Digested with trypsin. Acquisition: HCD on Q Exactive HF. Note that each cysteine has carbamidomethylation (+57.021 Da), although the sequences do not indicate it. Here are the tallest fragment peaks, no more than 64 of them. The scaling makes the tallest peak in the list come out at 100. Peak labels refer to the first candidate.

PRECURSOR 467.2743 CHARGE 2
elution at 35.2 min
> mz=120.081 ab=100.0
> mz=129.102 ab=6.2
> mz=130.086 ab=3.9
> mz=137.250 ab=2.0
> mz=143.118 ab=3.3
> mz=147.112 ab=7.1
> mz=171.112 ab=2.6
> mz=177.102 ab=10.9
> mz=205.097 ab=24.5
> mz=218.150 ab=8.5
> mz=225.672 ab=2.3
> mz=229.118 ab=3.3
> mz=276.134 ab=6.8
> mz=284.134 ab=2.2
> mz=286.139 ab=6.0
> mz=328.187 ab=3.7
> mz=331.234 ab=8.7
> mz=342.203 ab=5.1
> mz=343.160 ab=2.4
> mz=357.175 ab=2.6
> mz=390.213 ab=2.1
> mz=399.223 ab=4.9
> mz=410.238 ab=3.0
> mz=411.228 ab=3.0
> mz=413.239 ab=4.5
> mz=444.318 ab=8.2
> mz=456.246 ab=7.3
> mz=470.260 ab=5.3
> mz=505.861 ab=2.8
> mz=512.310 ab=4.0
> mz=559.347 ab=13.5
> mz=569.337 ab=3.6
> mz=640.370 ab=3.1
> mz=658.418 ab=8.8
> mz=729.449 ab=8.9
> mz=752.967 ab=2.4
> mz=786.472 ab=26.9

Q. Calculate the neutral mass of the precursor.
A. Using (m/z − 1.00728) × 2, the mass is 932.534 Da.

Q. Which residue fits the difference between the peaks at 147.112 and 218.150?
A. Measured gap 71.038 versus residue mass 71.037: a match to alanine (A).

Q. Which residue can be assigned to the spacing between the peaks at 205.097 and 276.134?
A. The gap is 71.037, which matches alanine (A), residue mass 71.037.

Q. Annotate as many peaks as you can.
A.
* 120.081 = imm. F
* 129.102 = y1-18
* 130.086 = y1-17
* 143.118 = internal AV-28
* 147.112 = y1
* 171.112 = internal AV
* 177.102 = a2
* 205.097 = b2
* 218.150 = y2
* 229.118 = internal DL
* 276.134 = b3
* 286.139 = internal AVD
* 328.187 = internal VDL
* 331.234 = y3
* 342.203 = internal DLL
* 343.160 = internal GAVD
* 399.223 = internal AVDL
* 413.239 = internal DLLA
* 444.318 = y4
* 559.347 = y5
* 658.418 = y6
* 729.449 = y7
* 786.472 = y8

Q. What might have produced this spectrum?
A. FGAVDLLAK - almost certain

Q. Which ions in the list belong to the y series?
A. y1, y2, y3, y4, y5, y6, y7 and y8.